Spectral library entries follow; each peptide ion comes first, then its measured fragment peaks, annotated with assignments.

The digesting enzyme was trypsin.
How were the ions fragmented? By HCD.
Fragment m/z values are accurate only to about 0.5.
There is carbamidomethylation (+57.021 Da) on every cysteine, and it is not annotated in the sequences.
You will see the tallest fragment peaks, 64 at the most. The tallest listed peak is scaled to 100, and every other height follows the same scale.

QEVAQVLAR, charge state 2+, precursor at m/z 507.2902
101.08 10 a1
129.14 19
130.21 10
136.13 9
147.15 7
157.18 8 y1-18
175.14 24 y1
183.18 12
185.22 13
186.18 10
187.09 7
195.16 12
199.21 7
200.25 17
201.20 8
212.15 29
213.12 17
214.22 8
227.15 8
230.23 18 a2
240.12 37 b2-18
241.18 14
246.36 29 y2
258.20 17 b2
260.26 7
261.12 7
299.29 14
312.26 23
313.33 7
339.26 16 b3-18
340.26 43 b3-17
344.22 7
357.20 7 b3
359.38 44 y3
376.31 7
386.23 10
394.31 14
403.32 8
410.41 7 b4-18
411.31 14 b4-17
412.52 10
428.32 7 b4
458.35 51 y4
461.18 7
489.43 16
490.34 12
498.46 100 precursor-18^2
538.30 7 b5-18
539.41 11 b5-17
569.39 10 y5-17
574.29 8
586.47 50 y5
588.12 7
637.27 11
638.29 13
640.55 7 y6-17
643.49 10
657.58 82 y6
687.47 13
714.53 9
756.59 57 y7
757.58 15 y7+i
786.49 11
885.63 7 y8
Estimated confidence: 0.99

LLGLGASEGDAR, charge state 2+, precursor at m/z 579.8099
120.20 45
129.09 44
136.18 24
143.15 28
171.12 17
173.16 49
175.23 34 y1
181.35 22
187.16 16
197.25 28
199.22 74 a2
200.12 18
201.23 25
213.25 19
214.26 32
227.31 28 b2
246.16 22 y2
254.22 23
262.19 36
274.25 86
280.14 18
284.17 52 b3
300.22 30
329.28 21
369.29 22 a4
401.27 21 y4-17
418.29 26 y4
466.20 59
469.37 19
476.10 17
486.40 60
487.40 20
524.30 19
530.50 21
541.41 18
561.44 27
562.24 24
570.63 30 precursor-18^2
571.36 21
634.54 36 y6
648.44 31
652.39 18
659.47 39
665.54 24
700.41 32
705.37 24 y7
737.56 31
758.46 18
759.59 36
762.48 100 y8
776.54 41
786.22 17
812.45 19
831.47 19
859.68 30
866.69 29
867.51 27
873.61 19
874.47 25
915.73 18
916.62 46
917.64 21
932.56 98 y10
933.57 28 y10+i
Estimated confidence: 0.99

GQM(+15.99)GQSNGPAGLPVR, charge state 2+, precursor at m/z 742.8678
175.18 34 y1
185.27 12
186.13 41 b2
201.94 13
217.14 14
258.13 17
269.33 20
281.23 21
281.94 11
304.15 19
333.09 48 b3
371.31 95 y3
372.30 22
402.32 47
407.24 17
420.20 12
425.18 14
429.68 18
456.37 20
483.02 20
484.38 13 y4
485.49 12
488.09 20
492.10 18
501.22 11 b5-17
505.99 12
508.52 21
513.15 14
520.08 14
534.46 13
541.54 54 y5
559.43 14
569.21 13
580.03 18
616.03 14
617.57 20
628.45 19
650.47 16 y13^2
655.65 17
669.93 17
677.43 18
698.86 14
703.40 18
705.35 13
709.52 31 y7
710.78 41
714.95 20
725.64 34
726.45 15
734.47 30
767.66 14
880.69 42 y9
881.74 33
910.40 14
950.66 20 y10-17
967.71 100 y10
968.60 18 y10+i
979.63 24
984.42 12 b11-17
1081.75 12
1095.87 26 y11
1152.85 22 y12
1153.82 20 y12+i
1398.87 13
Estimated confidence: 0.99

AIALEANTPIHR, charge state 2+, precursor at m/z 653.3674
136.17 39
157.18 88 a2
169.15 20
175.19 42 y1
176.23 14
185.17 100 b2
186.25 20
198.15 13
211.29 16
215.22 33
223.14 14
233.26 12
242.28 14
243.16 20
256.22 61 b3
261.12 19
282.66 14
288.26 13
312.22 18 y2
314.08 26
317.22 17
341.26 29 a4
365.67 15
373.17 12
384.36 19
385.32 38
453.26 12
472.85 12
515.08 32
522.40 47 y4
523.40 12 y4+i
557.57 16
561.60 19 y10^2
571.41 14
609.02 14
621.70 14
623.42 19 y5
626.34 14
636.18 14
644.78 19
662.52 15
664.58 19
712.73 13
720.62 15
737.55 27 y6
738.51 18
752.28 17
776.53 12
791.42 17
793.47 15
808.56 64 y7
809.63 25 y7+i
904.65 18
920.65 29
937.60 90 y8
938.76 37 y8+i
1050.69 16 y9
1051.98 26
1056.95 18
1065.70 23
1120.73 28
1121.81 51 y10
1122.75 25 y10+i
1143.77 15
Estimated confidence: 0.99